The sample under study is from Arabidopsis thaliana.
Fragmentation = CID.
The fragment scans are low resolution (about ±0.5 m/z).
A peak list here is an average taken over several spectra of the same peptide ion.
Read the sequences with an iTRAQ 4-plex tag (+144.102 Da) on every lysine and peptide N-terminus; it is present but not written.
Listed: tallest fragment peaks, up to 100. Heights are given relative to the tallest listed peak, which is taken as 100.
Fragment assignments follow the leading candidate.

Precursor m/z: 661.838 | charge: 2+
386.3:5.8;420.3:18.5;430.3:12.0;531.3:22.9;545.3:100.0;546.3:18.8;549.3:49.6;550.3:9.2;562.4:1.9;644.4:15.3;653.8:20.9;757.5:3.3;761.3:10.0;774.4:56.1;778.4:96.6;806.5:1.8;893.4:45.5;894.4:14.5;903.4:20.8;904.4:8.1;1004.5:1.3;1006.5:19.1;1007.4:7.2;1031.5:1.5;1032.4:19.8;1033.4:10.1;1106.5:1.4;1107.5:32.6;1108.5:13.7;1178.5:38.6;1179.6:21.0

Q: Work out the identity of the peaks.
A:
420.3,y2+ +EK
549.3,y3+ +E
778.4,y5+ +ND
893.4,y6+ +D
1006.5,y7+ +L
1107.5,y8+ +T
430.3,b3+ +ATL
545.3,b4+ +D
774.4,b6+ +ND
903.4,b7+ +E
1032.4,b8+ +E
531.3,y3-H2O+
761.3,y5-NH3+
757.5,b6-NH3+
653.8,precursor-NH3++
546.3,b4+ M+1
550.3,y3+ M+1
894.4,y6+ M+1
904.4,b7+ M+1
1007.4,y7+ M+1
1033.4,b8+ M+1
1108.5,y8+ M+1

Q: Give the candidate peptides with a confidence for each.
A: ATLDNDEEK
Certainty: confident, 99%

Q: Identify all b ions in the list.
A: b3, b4, b6, b7 and b8.